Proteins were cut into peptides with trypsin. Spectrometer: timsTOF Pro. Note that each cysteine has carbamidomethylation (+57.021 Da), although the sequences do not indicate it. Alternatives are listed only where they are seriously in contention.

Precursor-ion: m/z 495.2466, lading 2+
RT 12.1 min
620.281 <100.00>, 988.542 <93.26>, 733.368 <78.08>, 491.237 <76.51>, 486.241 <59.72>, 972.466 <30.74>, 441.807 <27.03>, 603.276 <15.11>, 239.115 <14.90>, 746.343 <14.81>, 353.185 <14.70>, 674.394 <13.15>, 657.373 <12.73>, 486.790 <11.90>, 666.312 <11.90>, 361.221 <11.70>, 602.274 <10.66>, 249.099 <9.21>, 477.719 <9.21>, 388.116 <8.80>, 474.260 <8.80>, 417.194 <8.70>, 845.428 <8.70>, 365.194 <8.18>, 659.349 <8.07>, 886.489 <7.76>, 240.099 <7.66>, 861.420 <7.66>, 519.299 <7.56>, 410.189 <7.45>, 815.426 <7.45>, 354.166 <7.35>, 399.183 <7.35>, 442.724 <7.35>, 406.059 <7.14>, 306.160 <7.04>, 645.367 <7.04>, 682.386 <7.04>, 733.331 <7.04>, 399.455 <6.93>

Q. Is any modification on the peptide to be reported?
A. No, none.

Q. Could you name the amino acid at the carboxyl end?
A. Arginine, R.

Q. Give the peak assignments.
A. 239.115 [b2-H2O] | 240.099 [b2-NH3] | 306.160 [y2] | 353.185 [b3-NH3] | 417.194 [y3-NH3] | 486.241 [precursor-H2O^2+] | 491.237 [y4] | 602.274 [y5-H2O] | 620.281 [y5] | 666.312 [b6-H2O] | 733.368 [y6] | 861.420 [y7]

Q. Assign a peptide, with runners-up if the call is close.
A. QQLEGQMR (almost certain)

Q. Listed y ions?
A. y2, y4, y5, y6 and y7.